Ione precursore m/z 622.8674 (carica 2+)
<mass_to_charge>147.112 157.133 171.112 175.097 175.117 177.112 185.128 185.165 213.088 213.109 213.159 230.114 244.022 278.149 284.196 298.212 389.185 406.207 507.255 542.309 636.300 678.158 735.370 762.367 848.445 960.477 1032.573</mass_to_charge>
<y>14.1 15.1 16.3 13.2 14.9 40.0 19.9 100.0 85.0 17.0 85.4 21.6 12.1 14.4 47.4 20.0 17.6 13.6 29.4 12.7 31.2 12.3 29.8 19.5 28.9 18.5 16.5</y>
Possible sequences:
1) LVALLVETQMK - high
Modifications: none
Elemental formula: C56H101N13O16S
Calculated mass: 1243.7210 Da
Backbone bonds with an ion: 9 of 10
Termini: one end was not made by the enzyme
Order not shown by the fragments: L1-V2
Fragment ions: y1 at 147.112, internal AL-CO at 157.133, internal VA at 171.112, internal AL at 185.128, a2 at 185.165, b2 at 213.159, internal TQ at 230.114, y2 at 278.149, b3 at 284.196, internal ALL at 298.212, y3-NH3 at 389.185, y3 at 406.207, y4 at 507.255, y5 at 636.300, y6 at 735.370, y7 at 848.445, y9 at 1032.573

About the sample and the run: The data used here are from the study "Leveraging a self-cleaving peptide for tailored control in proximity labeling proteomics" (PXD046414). organism=Homo sapiens. Recorded for this sample: material: cells; extract: streptavidin pull-down of biotinylated proteins. The protease used was trypsin. The instrument was Q Exactive HF. Note that fragments of known charge are reported as if singly charged.